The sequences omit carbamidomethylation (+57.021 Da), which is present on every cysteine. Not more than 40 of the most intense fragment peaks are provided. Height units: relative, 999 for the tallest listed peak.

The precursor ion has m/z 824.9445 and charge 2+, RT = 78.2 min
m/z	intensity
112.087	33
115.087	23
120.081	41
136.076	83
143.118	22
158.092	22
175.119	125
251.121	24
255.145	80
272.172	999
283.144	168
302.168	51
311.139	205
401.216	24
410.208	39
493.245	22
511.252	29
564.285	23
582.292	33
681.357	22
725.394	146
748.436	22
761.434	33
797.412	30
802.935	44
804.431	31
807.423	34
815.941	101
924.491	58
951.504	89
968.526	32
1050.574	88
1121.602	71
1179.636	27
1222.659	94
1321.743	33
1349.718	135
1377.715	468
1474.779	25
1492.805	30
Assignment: YFVTAVSRPGLGEPR
Confidence: high
Other possibilities: -
Molecular formula: C75H117N21O21 | Calculated mass: 1647.8733 Da | Neutral mass: 1647.874 Da | Residues whose order the peaks leave open: Y1-F2, S7-R8, P9-G12
Identified fragments:
175.119: y_1
272.172: y_2
401.216: y_3
725.394: y_7
968.526: y_9
311.139: b_2
410.208: b_3
511.252: b_4
582.292: b_5
681.357: b_6
924.491: b_8
1377.715: b_13
1474.779: b_14
158.092: y_1-NH3
255.145: y_2-NH3
951.504: y_9-NH3
1050.574: y_10-NH3
1121.602: y_11-NH3
1222.659: y_12-NH3
493.245: b_4-H2O
564.285: b_5-H2O
283.144: a_2
1349.718: a_13
815.941: p-H2O²⁺
112.087: imm(R-NH3)
120.081: imm(F)
136.076: imm(Y)

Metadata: Sample organism: Mus musculus. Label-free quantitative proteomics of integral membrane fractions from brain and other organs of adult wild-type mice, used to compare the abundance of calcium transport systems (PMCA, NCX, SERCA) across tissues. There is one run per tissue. Sample details: genotype: wild type; material: intestine; extract: integral membrane fraction (carbonate-extracted); time: adult. Enzyme: trypsin.